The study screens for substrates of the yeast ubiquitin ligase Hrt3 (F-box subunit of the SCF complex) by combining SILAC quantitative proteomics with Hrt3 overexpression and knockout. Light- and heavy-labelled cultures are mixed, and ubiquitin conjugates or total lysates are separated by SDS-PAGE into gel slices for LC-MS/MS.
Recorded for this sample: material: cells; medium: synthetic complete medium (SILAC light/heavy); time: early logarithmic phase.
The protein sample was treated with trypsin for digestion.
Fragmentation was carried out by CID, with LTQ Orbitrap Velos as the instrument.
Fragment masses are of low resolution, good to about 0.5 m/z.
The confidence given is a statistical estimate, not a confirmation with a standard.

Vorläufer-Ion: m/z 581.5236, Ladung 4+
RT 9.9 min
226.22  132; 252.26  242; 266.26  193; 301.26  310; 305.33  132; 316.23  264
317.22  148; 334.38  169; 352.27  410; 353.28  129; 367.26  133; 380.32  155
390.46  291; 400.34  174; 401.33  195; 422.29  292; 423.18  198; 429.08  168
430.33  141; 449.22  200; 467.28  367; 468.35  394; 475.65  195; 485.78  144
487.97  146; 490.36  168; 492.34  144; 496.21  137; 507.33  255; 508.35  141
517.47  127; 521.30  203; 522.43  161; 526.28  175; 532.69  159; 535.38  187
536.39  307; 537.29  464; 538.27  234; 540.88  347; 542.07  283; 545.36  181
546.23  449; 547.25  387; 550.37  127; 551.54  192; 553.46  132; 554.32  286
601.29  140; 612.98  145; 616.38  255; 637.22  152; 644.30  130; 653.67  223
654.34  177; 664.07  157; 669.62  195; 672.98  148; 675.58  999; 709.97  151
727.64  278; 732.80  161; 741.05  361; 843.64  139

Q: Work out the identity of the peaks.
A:
490.36 → y4
843.64 → y7
301.26 → b2
741.05 → b11^2

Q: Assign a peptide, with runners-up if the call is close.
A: YHNHFHHNQQHPQQPM[Oxidation]VK
Conf.: 0.98

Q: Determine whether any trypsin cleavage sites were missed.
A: None present.

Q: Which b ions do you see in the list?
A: b2 and b11.

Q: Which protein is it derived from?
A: RNA-binding protein SRO9 (SRO9, P25567), residues 230 to 247.